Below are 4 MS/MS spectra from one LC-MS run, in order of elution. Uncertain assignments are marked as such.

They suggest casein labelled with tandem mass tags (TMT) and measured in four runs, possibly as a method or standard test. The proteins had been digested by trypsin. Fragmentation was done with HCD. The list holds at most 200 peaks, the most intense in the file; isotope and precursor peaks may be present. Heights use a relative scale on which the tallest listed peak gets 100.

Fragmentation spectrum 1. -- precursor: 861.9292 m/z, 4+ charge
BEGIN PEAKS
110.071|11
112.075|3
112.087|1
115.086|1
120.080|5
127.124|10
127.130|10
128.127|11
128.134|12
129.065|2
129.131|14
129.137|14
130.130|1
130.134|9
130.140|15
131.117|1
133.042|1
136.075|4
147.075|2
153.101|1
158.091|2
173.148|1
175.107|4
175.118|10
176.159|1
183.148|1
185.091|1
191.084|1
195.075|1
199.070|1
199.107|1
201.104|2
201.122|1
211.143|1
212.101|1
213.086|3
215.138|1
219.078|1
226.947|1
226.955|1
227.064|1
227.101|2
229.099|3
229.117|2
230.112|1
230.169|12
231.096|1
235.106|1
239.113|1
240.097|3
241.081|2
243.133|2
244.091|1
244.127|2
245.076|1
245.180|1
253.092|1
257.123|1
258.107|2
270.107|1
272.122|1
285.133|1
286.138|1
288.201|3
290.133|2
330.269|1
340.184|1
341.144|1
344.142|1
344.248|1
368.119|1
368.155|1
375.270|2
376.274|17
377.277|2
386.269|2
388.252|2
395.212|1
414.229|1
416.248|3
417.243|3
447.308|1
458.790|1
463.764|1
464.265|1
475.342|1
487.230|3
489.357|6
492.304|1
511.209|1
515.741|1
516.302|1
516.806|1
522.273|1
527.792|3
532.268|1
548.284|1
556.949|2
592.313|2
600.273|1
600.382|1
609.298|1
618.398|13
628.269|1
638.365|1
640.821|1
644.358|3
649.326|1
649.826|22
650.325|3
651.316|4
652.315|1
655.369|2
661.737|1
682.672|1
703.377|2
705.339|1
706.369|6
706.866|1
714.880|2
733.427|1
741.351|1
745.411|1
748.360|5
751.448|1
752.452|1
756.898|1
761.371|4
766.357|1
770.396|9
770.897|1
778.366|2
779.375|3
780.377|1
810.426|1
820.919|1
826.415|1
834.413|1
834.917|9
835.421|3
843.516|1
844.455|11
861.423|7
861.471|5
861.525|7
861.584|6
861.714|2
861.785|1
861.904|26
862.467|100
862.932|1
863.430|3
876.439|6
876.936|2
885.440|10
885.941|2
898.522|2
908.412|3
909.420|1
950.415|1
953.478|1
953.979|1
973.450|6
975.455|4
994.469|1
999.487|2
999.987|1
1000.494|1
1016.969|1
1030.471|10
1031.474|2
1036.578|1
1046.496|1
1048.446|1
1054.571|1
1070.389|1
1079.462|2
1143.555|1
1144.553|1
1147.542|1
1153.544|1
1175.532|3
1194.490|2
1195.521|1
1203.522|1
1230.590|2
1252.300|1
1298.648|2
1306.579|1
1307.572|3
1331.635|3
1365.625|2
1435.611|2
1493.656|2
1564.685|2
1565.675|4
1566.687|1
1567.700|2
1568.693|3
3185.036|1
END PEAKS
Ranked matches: {"(+229.16)-RPGDTAVQEDLQETPM(+15.99)VTSLGPDTQDLER at M+1": "fair, 70%", "(+229.16)-RPGDTAVQEDLQETP(+15.99)MVTSLGPDTQDLER at M+1": "speculative, 20%"}
The fragments leave the site open.
Assignments, taking the likeliest candidate: 112.087 is imm R-NH3 | 127.124 is reporter ion | 127.130 is reporter ion | 128.127 is reporter ion | 128.134 is reporter ion | 129.131 is reporter ion | 129.137 is reporter ion | 130.130 is reporter ion | 130.134 is reporter ion | 130.140 is reporter ion | 158.091 is y1-NH3 | 175.118 is y1 | 230.169 is tag ion | 270.107 is internal PGD | 386.269 is b1 | 414.229 is b6++ | 417.243 is y3 | 463.764 is b7++ | 464.265 is b7++ iso1 | 487.230 is y8++ | 515.741 is y9++ | 527.792 is b8++ | 532.268 is y4 | 592.313 is b9++ | 640.821 is b10-H2O++ | 649.826 is b10++ | 650.325 is b10++ iso1 | 655.369 is b4 | 706.369 is b11++ | 706.866 is b11++ iso1 | 761.371 is y6 | 770.396 is b12++ | 770.897 is b12++ iso1 | 810.426 is b6-NH3 | 834.917 is b13++ | 835.421 is b13++ iso1 | 876.439 is b14-H2O++ | 876.936 is b14-H2O++ iso1 | 885.440 is b14++ | 885.941 is b14++ iso1 | 973.450 is y8 | 1016.969 is y18++ | 1030.471 is y9 | 1031.474 is y9 iso1 | 1054.571 is b8 | 1143.555 is y10 | 1144.553 is y10 iso1 | 1230.590 is y11 | 1298.648 is b10 | 1331.635 is y12

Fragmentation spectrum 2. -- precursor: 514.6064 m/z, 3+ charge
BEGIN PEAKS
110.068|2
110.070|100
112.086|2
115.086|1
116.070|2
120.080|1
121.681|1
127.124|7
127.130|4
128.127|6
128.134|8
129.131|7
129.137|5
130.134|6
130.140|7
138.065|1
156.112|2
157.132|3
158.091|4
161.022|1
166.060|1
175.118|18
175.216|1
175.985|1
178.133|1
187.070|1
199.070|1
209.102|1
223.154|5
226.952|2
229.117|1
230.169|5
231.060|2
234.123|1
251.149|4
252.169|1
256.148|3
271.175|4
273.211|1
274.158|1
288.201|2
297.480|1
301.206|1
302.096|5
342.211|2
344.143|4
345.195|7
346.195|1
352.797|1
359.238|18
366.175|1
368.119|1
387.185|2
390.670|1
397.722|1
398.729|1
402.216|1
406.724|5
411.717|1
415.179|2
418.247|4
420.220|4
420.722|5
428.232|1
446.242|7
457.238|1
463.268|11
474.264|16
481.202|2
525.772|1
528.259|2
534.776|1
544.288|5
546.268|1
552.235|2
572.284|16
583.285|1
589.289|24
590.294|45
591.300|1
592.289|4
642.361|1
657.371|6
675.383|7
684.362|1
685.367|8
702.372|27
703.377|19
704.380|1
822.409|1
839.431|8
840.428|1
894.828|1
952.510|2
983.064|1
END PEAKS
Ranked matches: no peptide assigned

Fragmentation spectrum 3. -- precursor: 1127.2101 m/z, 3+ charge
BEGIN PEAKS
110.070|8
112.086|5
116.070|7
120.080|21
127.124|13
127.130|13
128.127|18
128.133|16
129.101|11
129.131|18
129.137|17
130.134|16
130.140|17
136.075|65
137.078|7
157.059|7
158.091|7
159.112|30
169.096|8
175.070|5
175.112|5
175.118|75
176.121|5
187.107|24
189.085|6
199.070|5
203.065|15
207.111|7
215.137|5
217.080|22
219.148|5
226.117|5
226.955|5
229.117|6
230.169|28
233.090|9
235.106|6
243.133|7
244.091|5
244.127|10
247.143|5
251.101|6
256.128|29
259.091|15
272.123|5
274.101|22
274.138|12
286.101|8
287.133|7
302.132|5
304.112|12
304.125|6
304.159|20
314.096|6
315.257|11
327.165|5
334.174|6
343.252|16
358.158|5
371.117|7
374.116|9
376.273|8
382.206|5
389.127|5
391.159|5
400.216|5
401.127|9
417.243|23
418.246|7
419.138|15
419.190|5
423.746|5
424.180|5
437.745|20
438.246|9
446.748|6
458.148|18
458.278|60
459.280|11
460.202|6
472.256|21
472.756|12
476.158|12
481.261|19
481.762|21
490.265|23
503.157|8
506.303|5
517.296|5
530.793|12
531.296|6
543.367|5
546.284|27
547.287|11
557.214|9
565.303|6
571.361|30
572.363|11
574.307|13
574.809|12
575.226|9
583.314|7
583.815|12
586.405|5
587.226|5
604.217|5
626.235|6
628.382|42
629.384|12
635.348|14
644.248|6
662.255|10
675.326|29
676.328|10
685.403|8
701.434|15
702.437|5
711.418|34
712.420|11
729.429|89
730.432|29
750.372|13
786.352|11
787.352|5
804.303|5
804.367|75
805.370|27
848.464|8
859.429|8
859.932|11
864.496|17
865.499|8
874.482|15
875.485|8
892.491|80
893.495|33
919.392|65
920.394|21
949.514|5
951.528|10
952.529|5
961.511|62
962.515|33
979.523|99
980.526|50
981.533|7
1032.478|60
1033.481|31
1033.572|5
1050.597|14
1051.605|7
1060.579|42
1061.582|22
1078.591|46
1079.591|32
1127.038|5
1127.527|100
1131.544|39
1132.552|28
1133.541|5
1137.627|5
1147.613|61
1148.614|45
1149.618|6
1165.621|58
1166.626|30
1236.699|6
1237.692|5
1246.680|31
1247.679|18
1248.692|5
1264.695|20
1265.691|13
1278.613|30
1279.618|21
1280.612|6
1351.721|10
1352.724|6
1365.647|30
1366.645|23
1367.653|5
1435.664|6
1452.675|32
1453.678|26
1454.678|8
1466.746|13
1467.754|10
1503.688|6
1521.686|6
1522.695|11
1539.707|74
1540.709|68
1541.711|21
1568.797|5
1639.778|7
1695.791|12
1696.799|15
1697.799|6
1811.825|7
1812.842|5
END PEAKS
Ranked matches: {"(+229.16)-IDIGTYSVSVSDTDGVSSSFVLDEEELER at M+2": "firm, 99%"}
Assignments: 112.086 is imm R-NH3 | 120.080 is imm F | 127.124 is reporter ion | 127.130 is reporter ion | 128.127 is reporter ion | 128.133 is reporter ion | 129.131 is reporter ion | 129.137 is reporter ion | 130.134 is reporter ion | 130.140 is reporter ion | 136.075 is imm Y | 137.078 is imm Y iso1 | 157.059 is internal SS-H2O | 158.091 is y1-NH3 | 159.112 is internal SV-CO | 169.096 is internal SV-H2O | 175.070 is internal SS | 175.118 is y1 | 176.121 is y1 iso1 | 187.107 is internal SV | 189.085 is internal DT-CO | 199.070 is internal DT-H2O | 203.065 is internal SD | 207.111 is internal SF-CO | 215.137 is internal EL-CO | 217.080 is internal DT | 219.148 is internal FV-CO | 226.117 is internal GVS-H2O | 229.117 is internal DI | 230.169 is tag ion | 233.090 is internal YS-H2O | 235.106 is internal SF | 243.133 is internal EL | 244.127 is internal GVS | 247.143 is internal FV | 251.101 is internal YS | 256.128 is internal SVS-H2O | 259.091 is internal EE | 272.123 is internal DGV | 274.101 is internal TDG | 274.138 is internal SVS | 286.101 is internal SDT-H2O | 287.133 is y2-NH3 | 302.132 is internal VSD | 304.112 is internal SDT | 304.159 is y2 | 315.257 is a1 | 334.174 is internal SFV | 343.252 is b1 | 358.158 is internal LDE | 374.116 is internal DEE | 389.127 is internal DTDG | 400.216 is y3-NH3 | 417.243 is y3 | 418.246 is y3 iso1 | 419.138 is internal SDTD | 458.278 is b2 | 459.280 is b2 iso1 | 460.202 is y7++ | 503.157 is internal DEEE | 543.367 is a3 | 546.284 is y4 | 547.287 is y4 iso1 | 571.361 is b3 | 572.363 is b3 iso1 | 628.382 is b4 | 629.384 is b4 iso1 | 675.326 is y5 | 676.328 is y5 iso1 | 701.434 is a5 | 702.437 is a5 iso1 | 711.418 is b5-H2O | 712.420 is b5-H2O iso1 | 729.429 is b5 | 730.432 is b5 iso1 | 786.352 is y6-H2O | 787.352 is y6-H2O iso1 | 804.367 is y6 | 805.370 is y6 iso1 | 864.496 is a6 | 865.499 is a6 iso1 | 874.482 is b6-H2O | 875.485 is b6-H2O iso1 | 892.491 is b6 | 893.495 is b6 iso1 | 919.392 is y7 | 920.394 is y7 iso1 | 951.528 is a7 | 952.529 is a7 iso1 | 961.511 is b7-H2O | 962.515 is b7-H2O iso1 | 979.523 is b7 | 980.526 is b7 iso1 | 981.533 is b7 iso2 | 1032.478 is y8 | 1033.481 is y8 iso1 | 1050.597 is a8 | 1051.605 is a8 iso1 | 1060.579 is b8-H2O | 1061.582 is b8-H2O iso1 | 1078.591 is b8 | 1079.591 is b8 iso1 | 1131.544 is y9 | 1132.552 is y9 iso1 | 1137.627 is a9 | 1147.613 is b9-H2O | 1148.614 is b9-H2O iso1 | 1149.618 is b9-H2O iso2 | 1165.621 is b9 | 1166.626 is b9 iso1 | 1236.699 is a10 | 1237.692 is a10 iso1 | 1246.680 is b10-H2O | 1247.679 is b10-H2O iso1 | 1248.692 is b10-H2O iso2 | 1264.695 is b10 | 1265.691 is b10 iso1 | 1278.613 is y10 | 1279.618 is y10 iso1 | 1280.612 is y10 iso2 | 1351.721 is b11 | 1352.724 is b11 iso1 | 1365.647 is y11 | 1366.645 is y11 iso1 | 1367.653 is y11 iso2 | 1452.675 is y12 | 1453.678 is y12 iso1 | 1454.678 is y12 iso2 | 1466.746 is b12 | 1467.754 is b12 iso1 | 1521.686 is y13-H2O | 1522.695 is y13-H2O iso1 | 1539.707 is y13 | 1540.709 is y13 iso1 | 1541.711 is y13 iso2 | 1695.791 is y15 | 1696.799 is y15 iso1 | 1697.799 is y15 iso2

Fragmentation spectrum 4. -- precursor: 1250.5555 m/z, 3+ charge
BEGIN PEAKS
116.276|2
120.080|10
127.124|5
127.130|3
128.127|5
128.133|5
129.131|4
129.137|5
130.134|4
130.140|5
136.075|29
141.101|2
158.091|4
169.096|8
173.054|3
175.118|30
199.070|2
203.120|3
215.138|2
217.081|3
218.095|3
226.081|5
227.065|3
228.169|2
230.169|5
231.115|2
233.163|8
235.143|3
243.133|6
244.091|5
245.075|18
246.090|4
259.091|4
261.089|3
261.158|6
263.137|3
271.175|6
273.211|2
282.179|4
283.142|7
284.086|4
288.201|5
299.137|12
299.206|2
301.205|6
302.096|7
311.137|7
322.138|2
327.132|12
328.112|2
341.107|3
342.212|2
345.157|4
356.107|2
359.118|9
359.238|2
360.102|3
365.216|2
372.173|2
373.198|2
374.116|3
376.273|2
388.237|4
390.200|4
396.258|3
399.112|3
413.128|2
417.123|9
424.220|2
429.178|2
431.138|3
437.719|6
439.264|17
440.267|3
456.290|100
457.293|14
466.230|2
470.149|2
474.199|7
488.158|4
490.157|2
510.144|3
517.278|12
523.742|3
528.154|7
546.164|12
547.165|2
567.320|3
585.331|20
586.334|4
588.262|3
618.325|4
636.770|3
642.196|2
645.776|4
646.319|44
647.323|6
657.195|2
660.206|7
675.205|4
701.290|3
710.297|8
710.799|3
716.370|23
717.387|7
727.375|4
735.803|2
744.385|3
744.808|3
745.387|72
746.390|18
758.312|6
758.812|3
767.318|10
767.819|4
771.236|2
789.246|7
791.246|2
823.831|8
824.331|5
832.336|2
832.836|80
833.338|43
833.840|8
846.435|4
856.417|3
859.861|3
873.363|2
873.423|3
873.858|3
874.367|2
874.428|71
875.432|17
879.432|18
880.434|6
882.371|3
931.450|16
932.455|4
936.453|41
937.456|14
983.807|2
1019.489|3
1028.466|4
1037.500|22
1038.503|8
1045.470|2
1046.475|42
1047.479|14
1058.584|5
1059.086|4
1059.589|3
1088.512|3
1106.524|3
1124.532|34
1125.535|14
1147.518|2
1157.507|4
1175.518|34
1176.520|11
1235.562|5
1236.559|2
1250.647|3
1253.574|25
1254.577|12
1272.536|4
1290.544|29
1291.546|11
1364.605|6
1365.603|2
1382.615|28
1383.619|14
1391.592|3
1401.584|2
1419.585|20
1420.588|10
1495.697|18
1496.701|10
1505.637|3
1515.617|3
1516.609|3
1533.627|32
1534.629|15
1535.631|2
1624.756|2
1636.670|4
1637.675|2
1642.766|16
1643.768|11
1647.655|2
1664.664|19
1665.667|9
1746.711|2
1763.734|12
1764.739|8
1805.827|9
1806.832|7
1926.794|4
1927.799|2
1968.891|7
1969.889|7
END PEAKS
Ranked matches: {"(+229.16)-ASEEVEGDEDENM(+15.99)VYYFLEESTGYMEPALR at M+2": "good, 90%"}
Assignments: 120.080 is imm F | 127.124 is reporter ion | 127.130 is reporter ion | 128.127 is reporter ion | 128.133 is reporter ion | 129.131 is reporter ion | 129.137 is reporter ion | 130.134 is reporter ion | 130.140 is reporter ion | 136.075 is imm Y | 141.101 is internal PA-CO | 158.091 is y1-NH3 | 169.096 is internal PA | 173.054 is internal GD | 175.118 is y1 | 199.070 is internal SE-H2O | 215.138 is internal LE-CO | 217.081 is internal SE | 226.081 is internal EN-H2O | 227.065 is internal DE-H2O | 230.169 is tag ion | 233.163 is internal FL-CO | 235.143 is internal VY-CO | 243.133 is internal LE | 244.091 is internal EN | 245.075 is internal DE | 259.091 is internal EE | 261.089 is internal ME | 261.158 is internal FL | 263.137 is internal VY | 271.175 is y2-NH3 | 273.211 is a1 | 282.179 is internal PAL | 283.142 is internal YF-CO | 284.086 is internal EGD-H2O | 288.201 is y2 | 299.137 is internal YY-CO | 301.205 is b1 | 302.096 is internal EGD | 311.137 is internal YF | 322.138 is internal TGY | 327.132 is internal YY | 341.107 is internal DEN-H2O | 342.212 is y3-NH3 | 356.107 is internal EDE-H2O | 359.118 is internal DEN | 359.238 is y3 | 360.102 is internal DED | 372.173 is internal LEE | 374.116 is internal EDE | 388.237 is b2 | 390.200 is internal FLE | 417.123 is internal GDED | 424.220 is internal YFL | 429.178 is internal MEPA | 431.138 is internal EGDE | 439.264 is y4-NH3 | 440.267 is y4-NH3 iso1 | 456.290 is y4 | 457.293 is y4 iso1 | 474.199 is internal YYF | 488.158 is internal EDEN | 517.278 is b3 | 567.320 is y5-H2O | 585.331 is y5 | 586.334 is y5 iso1 | 618.325 is a4 | 646.319 is b4 | 647.323 is b4 iso1 | 716.370 is y6 | 727.375 is b5-H2O | 745.387 is b5 | 746.390 is b5 iso1 | 846.435 is a6 | 856.417 is b6-H2O | 874.428 is b6 | 875.432 is b6 iso1 | 879.432 is y7 | 880.434 is y7 iso1 | 931.450 is b7 | 932.455 is b7 iso1 | 936.453 is y8 | 937.456 is y8 iso1 | 1019.489 is y9-H2O | 1028.466 is b8-H2O | 1037.500 is y9 | 1038.503 is y9 iso1 | 1046.475 is b8 | 1047.479 is b8 iso1 | 1106.524 is y10-H2O | 1124.532 is y10 | 1125.535 is y10 iso1 | 1147.518 is a9 | 1157.507 is b9-H2O | 1175.518 is b9 | 1176.520 is b9 iso1 | 1235.562 is y11-H2O | 1236.559 is y11-H2O iso1 | 1253.574 is y11 | 1254.577 is y11 iso1 | 1272.536 is b10-H2O | 1290.544 is b10 | 1291.546 is b10 iso1 | 1364.605 is y12-H2O | 1365.603 is y12-H2O iso1 | 1382.615 is y12 | 1383.619 is y12 iso1 | 1391.592 is a11 | 1401.584 is b11-H2O | 1419.585 is b11 | 1420.588 is b11 iso1 | 1495.697 is y13 | 1496.701 is y13 iso1 | 1505.637 is a12 | 1515.617 is b12-H2O | 1516.609 is b12-H2O iso1 | 1533.627 is b12 | 1534.629 is b12 iso1 | 1535.631 is b12 iso2 | 1624.756 is y14-H2O | 1642.766 is y14 | 1643.768 is y14 iso1 | 1805.827 is y15 | 1806.832 is y15 iso1 | 1968.891 is y16 | 1969.889 is y16 iso1